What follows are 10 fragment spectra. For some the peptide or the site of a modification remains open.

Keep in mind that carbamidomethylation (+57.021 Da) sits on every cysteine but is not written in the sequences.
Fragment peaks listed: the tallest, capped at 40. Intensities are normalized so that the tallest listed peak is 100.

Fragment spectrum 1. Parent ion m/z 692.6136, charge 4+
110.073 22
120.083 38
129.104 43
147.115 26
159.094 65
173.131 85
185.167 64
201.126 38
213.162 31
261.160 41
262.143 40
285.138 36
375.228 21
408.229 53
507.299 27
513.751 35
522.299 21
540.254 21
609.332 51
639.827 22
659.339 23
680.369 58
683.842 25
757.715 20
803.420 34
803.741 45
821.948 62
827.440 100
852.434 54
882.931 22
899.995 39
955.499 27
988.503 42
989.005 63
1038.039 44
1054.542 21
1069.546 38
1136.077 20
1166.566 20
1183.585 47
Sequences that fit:
- VLFHYN[Deamidated]GHGVPRPTVNGEVWVFNK (prob. 0.99)
Theoretical neutral mass: 2766.4031 Da; Neutral mass: 2766.425 Da
Ions assigned:
110.073 22 H immonium
120.083 38 F immonium
129.104 43 y1-H2O+
147.115 26 y1+
159.094 65 W immonium
173.131 85 internal TV-CO
185.167 64 a2+
201.126 38 internal TV
213.162 31 b2+
261.160 41 y2+
262.143 40 ?
285.138 36 internal FH
375.228 21 ?
408.229 53 y3+
507.299 27 y4+
513.751 35 b9++
522.299 21 ?
540.254 21 ?
609.332 51 ?
639.827 22 ?
659.339 23 b18+++
680.369 58 ?
683.842 25 ?
757.715 20 ?
803.420 34 ?
803.741 45 ?
821.948 62 y14++
827.440 100 ?
852.434 54 y22+++
882.931 22 ?
899.995 39 y16++
955.499 27 ?
988.503 42 b18++
989.005 63 b18++ isotope
1038.039 44 b19++
1054.542 21 y19++
1069.546 38 ?
1136.077 20 y20++
1166.566 20 ?
1183.585 47 ?

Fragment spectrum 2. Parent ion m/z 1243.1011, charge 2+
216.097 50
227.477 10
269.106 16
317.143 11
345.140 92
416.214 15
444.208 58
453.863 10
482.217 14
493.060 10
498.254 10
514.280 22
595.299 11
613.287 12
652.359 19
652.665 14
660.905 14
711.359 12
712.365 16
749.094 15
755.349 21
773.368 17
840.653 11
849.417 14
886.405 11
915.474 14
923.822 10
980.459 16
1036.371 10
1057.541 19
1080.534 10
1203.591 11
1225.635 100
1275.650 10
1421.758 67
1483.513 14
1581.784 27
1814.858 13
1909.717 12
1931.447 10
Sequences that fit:
- SQEVVETMCPVPAAATSNVHMVK (prob. 0.90)
Theoretical neutral mass: 2484.1811 Da; Neutral mass: 2484.188 Da
Ions assigned:
216.097 50 b2+
227.477 10 ?
269.106 16 internal HM
317.143 11 a3+
345.140 92 b3+
416.214 15 a4+
444.208 58 b4+
453.863 10 ?
482.217 14 internal NVHM
493.060 10 ?
498.254 10 ?
514.280 22 y4+
595.299 11 ?
613.287 12 ?
652.359 19 ?
652.665 14 ?
660.905 14 ?
711.359 12 ?
712.365 16 ?
749.094 15 ?
755.349 21 b7-H2O+
773.368 17 b7+
840.653 11 ?
849.417 14 ?
886.405 11 ?
915.474 14 y8+
923.822 10 ?
980.459 16 ?
1036.371 10 ?
1057.541 19 y10+
1080.534 10 ?
1203.591 11 ?
1225.635 100 y12+
1275.650 10 ?
1421.758 67 y14+
1483.513 14 ?
1581.784 27 y15+
1814.858 13 ?
1909.717 12 ?
1931.447 10 ?

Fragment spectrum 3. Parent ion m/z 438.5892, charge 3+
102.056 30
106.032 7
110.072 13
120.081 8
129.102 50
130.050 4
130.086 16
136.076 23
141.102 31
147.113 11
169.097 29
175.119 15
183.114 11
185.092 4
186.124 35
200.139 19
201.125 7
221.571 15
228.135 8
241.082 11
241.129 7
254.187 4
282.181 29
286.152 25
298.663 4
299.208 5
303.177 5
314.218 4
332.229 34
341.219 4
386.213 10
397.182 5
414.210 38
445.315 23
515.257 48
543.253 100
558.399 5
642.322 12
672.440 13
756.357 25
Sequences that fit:
- ERRQ[Deamidated]ANLLKGK (prob. 0.70)
- ERRQANLLKGK with an M+1 precursor (prob. 0.15)
- ERRQAN[Deamidated]LLKGK (prob. 0.05)
Neutral mass: 1312.746 Da
Ions assigned, taking the likeliest candidate:
102.056 30 a1+
106.032 7 ?
110.072 13 ?
120.081 8 ?
129.102 50 y1-H2O+
130.050 4 ?
130.086 16 y1-NH3+
136.076 23 ?
141.102 31 ?
147.113 11 y1+
169.097 29 ?
175.119 15 ?
183.114 11 ?
185.092 4 ?
186.124 35 y2-H2O+
200.139 19 ?
201.125 7 ?
221.571 15 ?
228.135 8 ?
241.082 11 ?
241.129 7 ?
254.187 4 ?
282.181 29 ?
286.152 25 b2+
298.663 4 ?
299.208 5 internal LKG
303.177 5 ?
314.218 4 y3-H2O+
332.229 34 y3+
341.219 4 internal NLL
386.213 10 ?
397.182 5 ?
414.210 38 ?
445.315 23 y4+
515.257 48 ?
543.253 100 ?
558.399 5 y5+
642.322 12 ?
672.440 13 y6+
756.357 25 ?

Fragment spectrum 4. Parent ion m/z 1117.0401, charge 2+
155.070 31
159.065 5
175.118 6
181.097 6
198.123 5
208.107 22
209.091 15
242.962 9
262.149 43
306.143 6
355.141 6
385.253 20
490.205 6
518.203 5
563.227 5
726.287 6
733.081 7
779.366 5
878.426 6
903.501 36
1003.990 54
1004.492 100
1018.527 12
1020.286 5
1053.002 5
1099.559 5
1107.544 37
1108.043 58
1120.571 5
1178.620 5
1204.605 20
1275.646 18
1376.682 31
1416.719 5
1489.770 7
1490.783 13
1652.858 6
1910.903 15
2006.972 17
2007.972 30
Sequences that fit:
- Q[Deamidated]PPPCYLTAWDGSNFLPLR (prob. 0.50)
- QPPPCYLTAWDGSNFLPLR with an M+1 precursor (prob. 0.45)
Neutral mass: 2232.066 Da
Ions assigned, taking the likeliest candidate:
155.070 31 ?
159.065 5 ?
175.118 6 y1+
181.097 6 ?
198.123 5 ?
208.107 22 ?
209.091 15 b2-H2O+
242.962 9 ?
262.149 43 ?
306.143 6 b3-H2O+
355.141 6 internal PPC
385.253 20 y3+
490.205 6 ?
518.203 5 internal PPCY
563.227 5 b5-H2O+
726.287 6 b6-H2O+
733.081 7 ?
779.366 5 ?
878.426 6 ?
903.501 36 y8+
1003.990 54 y17++
1004.492 100 y17++ isotope
1018.527 12 y9+
1020.286 5 ?
1053.002 5 ?
1099.559 5 ?
1107.544 37 ?
1108.043 58 ?
1120.571 5 ?
1178.620 5 ?
1204.605 20 y10+
1275.646 18 y11+
1376.682 31 y12+
1416.719 5 ?
1489.770 7 y13+
1490.783 13 ?
1652.858 6 ?
1910.903 15 ?
2006.972 17 y17+
2007.972 30 y17+ isotope

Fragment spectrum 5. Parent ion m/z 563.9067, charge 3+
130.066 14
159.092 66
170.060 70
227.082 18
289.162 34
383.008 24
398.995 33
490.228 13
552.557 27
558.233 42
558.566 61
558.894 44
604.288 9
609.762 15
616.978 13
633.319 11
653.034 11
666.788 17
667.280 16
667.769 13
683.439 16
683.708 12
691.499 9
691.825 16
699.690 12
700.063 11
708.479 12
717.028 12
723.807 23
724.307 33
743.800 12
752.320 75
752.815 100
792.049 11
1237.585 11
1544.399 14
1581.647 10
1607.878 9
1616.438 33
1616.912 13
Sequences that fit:
- WGNNN[Deamidated]RDNNNSNNR (prob. 0.30)
- WGNNNRDN[Deamidated]NNSNNR (prob. 0.30)
- WGNNNRDNN[Deamidated]NSNNR (prob. 0.25)
- WGNNNRDNNN[Deamidated]SNNR (prob. 0.05)
Neutral mass: 1688.698 Da
Ions assigned, taking the likeliest candidate:
130.066 14 ?
159.092 66 W immonium
170.060 70 ?
227.082 18 ?
289.162 34 y2+
383.008 24 ?
398.995 33 ?
490.228 13 ?
552.557 27 ?
558.233 42 precursor-NH3+++
558.566 61 precursor-NH3+++ isotope
558.894 44 ?
604.288 9 y5+
609.762 15 y10++
616.978 13 ?
633.319 11 ?
653.034 11 ?
666.788 17 y11++
667.280 16 ?
667.769 13 ?
683.439 16 ?
683.708 12 ?
691.499 9 ?
691.825 16 ?
699.690 12 ?
700.063 11 ?
708.479 12 ?
717.028 12 ?
723.807 23 y12++
724.307 33 y12++ isotope
743.800 12 y13-NH3++
752.320 75 y13++
752.815 100 y13++ isotope
792.049 11 ?
1237.585 11 ?
1544.399 14 ?
1581.647 10 ?
1607.878 9 ?
1616.438 33 ?
1616.912 13 ?

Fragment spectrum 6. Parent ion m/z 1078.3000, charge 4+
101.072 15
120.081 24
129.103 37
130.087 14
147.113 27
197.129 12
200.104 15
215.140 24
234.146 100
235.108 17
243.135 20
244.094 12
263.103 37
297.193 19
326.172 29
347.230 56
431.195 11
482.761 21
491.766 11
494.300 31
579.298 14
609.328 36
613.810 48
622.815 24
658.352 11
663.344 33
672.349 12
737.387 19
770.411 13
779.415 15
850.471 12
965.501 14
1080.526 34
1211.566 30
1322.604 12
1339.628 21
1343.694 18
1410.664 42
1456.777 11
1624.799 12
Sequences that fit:
- FDPAKLDQIESVITATSAN[Deamidated]TQLVLETLAQMDDLQDFLSK (prob. 0.50)
- FDPAKLDQIESVITATSANTQ[Deamidated]LVLETLAQMDDLQDFLSK (prob. 0.30)
- FDPAKLDQIESVITATSANTQLVLETLAQMDDLQDFLSK with an M+1 precursor (prob. 0.15)
Neutral mass: 4309.171 Da
Ions assigned, taking the likeliest candidate:
101.072 15 Q immonium
120.081 24 F immonium
129.103 37 y1-H2O+
130.087 14 y1-NH3+
147.113 27 y1+
197.129 12 internal IT-H2O
200.104 15 internal AQ
215.140 24 internal IT
234.146 100 y2+
235.108 17 a2+
243.135 20 internal IE
244.094 12 internal DQ
263.103 37 b2+
297.193 19 internal PAK
326.172 29 ?
347.230 56 y3+
431.195 11 b4+
482.761 21 ?
491.766 11 ?
494.300 31 y4+
579.298 14 b10++
609.328 36 y5+
613.810 48 b11-H2O++
622.815 24 b11++
658.352 11 ?
663.344 33 b12-H2O++
672.349 12 b12++
737.387 19 y6+
770.411 13 b14-H2O++
779.415 15 b14++
850.471 12 y7+
965.501 14 y8+
1080.526 34 y9+
1211.566 30 y10+
1322.604 12 y11-NH3+
1339.628 21 y11+
1343.694 18 b12+
1410.664 42 y12+
1456.777 11 b13+
1624.799 12 y14+

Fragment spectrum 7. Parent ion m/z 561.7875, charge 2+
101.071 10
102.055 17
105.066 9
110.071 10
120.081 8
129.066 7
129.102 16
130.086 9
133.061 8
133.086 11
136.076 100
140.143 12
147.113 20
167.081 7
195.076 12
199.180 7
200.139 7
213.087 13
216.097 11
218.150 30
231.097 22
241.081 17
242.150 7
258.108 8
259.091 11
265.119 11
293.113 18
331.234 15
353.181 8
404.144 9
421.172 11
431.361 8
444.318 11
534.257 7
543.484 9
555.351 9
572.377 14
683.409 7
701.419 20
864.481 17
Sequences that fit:
- Q[Deamidated]EYEQLIAK (prob. 0.98)
Theoretical neutral mass: 1121.5605 Da; Neutral mass: 1121.560 Da
Ions assigned:
101.071 10 Q immonium
102.055 17 a1+
105.066 9 ?
110.071 10 ?
120.081 8 ?
129.066 7 ?
129.102 16 y1-H2O+
130.086 9 y1-NH3+
133.061 8 ?
133.086 11 ?
136.076 100 Y immonium
140.143 12 ?
147.113 20 y1+
167.081 7 ?
195.076 12 ?
199.180 7 ?
200.139 7 y2-H2O+
213.087 13 ?
216.097 11 ?
218.150 30 y2+
231.097 22 a2+
241.081 17 b2-H2O+
242.150 7 internal QL
258.108 8 internal EQ
259.091 11 b2+
265.119 11 internal EY-CO
293.113 18 internal EY
331.234 15 y3+
353.181 8 ?
404.144 9 b3-H2O+
421.172 11 internal YEQ
431.361 8 ?
444.318 11 y4+
534.257 7 internal YEQL
543.484 9 ?
555.351 9 y5-NH3+
572.377 14 y5+
683.409 7 y6-H2O+
701.419 20 y6+
864.481 17 y7+

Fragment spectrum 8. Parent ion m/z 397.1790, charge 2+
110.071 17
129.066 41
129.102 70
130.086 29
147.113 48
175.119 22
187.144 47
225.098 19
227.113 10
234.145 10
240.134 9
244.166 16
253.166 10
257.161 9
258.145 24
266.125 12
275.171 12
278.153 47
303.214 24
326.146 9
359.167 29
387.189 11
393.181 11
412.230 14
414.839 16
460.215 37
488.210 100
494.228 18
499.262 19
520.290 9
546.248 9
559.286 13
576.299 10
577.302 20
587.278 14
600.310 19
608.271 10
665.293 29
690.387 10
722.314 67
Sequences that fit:
- AGGNTDMK (prob. 0.99)
Theoretical neutral mass: 792.3436 Da; Neutral mass: 792.343 Da
Ions assigned:
110.071 17 ?
129.066 41 b2+
129.102 70 y1-H2O+
130.086 29 y1-NH3+
147.113 48 y1+
175.119 22 ?
187.144 47 ?
225.098 19 ?
227.113 10 ?
234.145 10 ?
240.134 9 ?
244.166 16 ?
253.166 10 ?
257.161 9 ?
258.145 24 ?
266.125 12 ?
275.171 12 ?
278.153 47 y2+
303.214 24 ?
326.146 9 ?
359.167 29 ?
387.189 11 ?
393.181 11 y3+
412.230 14 ?
414.839 16 ?
460.215 37 ?
488.210 100 ?
494.228 18 y4+
499.262 19 ?
520.290 9 ?
546.248 9 ?
559.286 13 ?
576.299 10 ?
577.302 20 ?
587.278 14 ?
600.310 19 ?
608.271 10 y5+
665.293 29 y6+
690.387 10 ?
722.314 67 y7+

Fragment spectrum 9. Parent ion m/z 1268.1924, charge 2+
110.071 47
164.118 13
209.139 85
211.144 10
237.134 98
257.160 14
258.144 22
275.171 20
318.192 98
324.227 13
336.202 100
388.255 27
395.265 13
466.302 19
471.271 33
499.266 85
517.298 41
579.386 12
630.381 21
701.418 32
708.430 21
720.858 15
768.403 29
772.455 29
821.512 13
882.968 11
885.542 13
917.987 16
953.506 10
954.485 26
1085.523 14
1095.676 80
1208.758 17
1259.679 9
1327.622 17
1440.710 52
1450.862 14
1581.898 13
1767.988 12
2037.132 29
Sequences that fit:
- HVVYPTAWMNQLPLLAAIEIQK (prob. 0.99)
Theoretical neutral mass: 2534.3719 Da; Neutral mass: 2534.370 Da
Ions assigned:
110.071 47 H immonium
164.118 13 ?
209.139 85 a2+
211.144 10 internal LP
237.134 98 b2+
257.160 14 y2-H2O+
258.144 22 y2-NH3+
275.171 20 y2+
318.192 98 b3-H2O+
324.227 13 internal LPL
336.202 100 b3+
388.255 27 y3+
395.265 13 internal PLLA
466.302 19 internal PLLAA
471.271 33 a4+
499.266 85 b4+
517.298 41 y4+
579.386 12 internal PLLAAI
630.381 21 y5+
701.418 32 y6+
708.430 21 ?
720.858 15 b12++
768.403 29 b7+
772.455 29 y7+
821.512 13 ?
882.968 11 ?
885.542 13 y8+
917.987 16 b16++
953.506 10 b17++
954.485 26 b8+
1085.523 14 b9+
1095.676 80 y10+
1208.758 17 y11+
1259.679 9 precursor-NH3++
1327.622 17 b11+
1440.710 52 b12+
1450.862 14 y13+
1581.898 13 y14+
1767.988 12 y15+
2037.132 29 y18+

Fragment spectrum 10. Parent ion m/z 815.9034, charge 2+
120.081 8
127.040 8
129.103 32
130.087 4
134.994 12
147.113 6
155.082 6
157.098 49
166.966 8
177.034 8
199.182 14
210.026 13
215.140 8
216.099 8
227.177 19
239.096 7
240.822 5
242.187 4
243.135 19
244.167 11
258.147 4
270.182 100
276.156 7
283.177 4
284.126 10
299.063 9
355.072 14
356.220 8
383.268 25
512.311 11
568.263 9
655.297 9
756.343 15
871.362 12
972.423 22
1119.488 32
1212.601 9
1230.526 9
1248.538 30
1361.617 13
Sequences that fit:
- [Carbamyl]-LLLEFTDTSYEEK (prob. 0.99)
Theoretical neutral mass: 1629.7774 Da; Neutral mass: 1629.792 Da
Ions assigned:
120.081 8 F immonium
127.040 8 ?
129.103 32 a1+
130.087 4 y1-NH3+
134.994 12 ?
147.113 6 y1+
155.082 6 ?
157.098 49 b1+
166.966 8 ?
177.034 8 ?
199.182 14 internal LL-CO
210.026 13 ?
215.140 8 internal LE-CO
216.099 8 ?
227.177 19 internal LL
239.096 7 ?
240.822 5 ?
242.187 4 a2+
243.135 19 internal LE
244.167 11 ?
258.147 4 y2-H2O+
270.182 100 b2+
276.156 7 y2+
283.177 4 ?
284.126 10 ?
299.063 9 ?
355.072 14 ?
356.220 8 internal LLE
383.268 25 b3+
512.311 11 b4+
568.263 9 y4+
655.297 9 y5+
756.343 15 y6+
871.362 12 ?
972.423 22 y8+
1119.488 32 y9+
1212.601 9 ?
1230.526 9 y10-H2O+
1248.538 30 y10+
1361.617 13 y11+

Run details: The sample analysed here came from Homo sapiens. Enzyme used for proteolysis: trypsin. Fragmentation: HCD.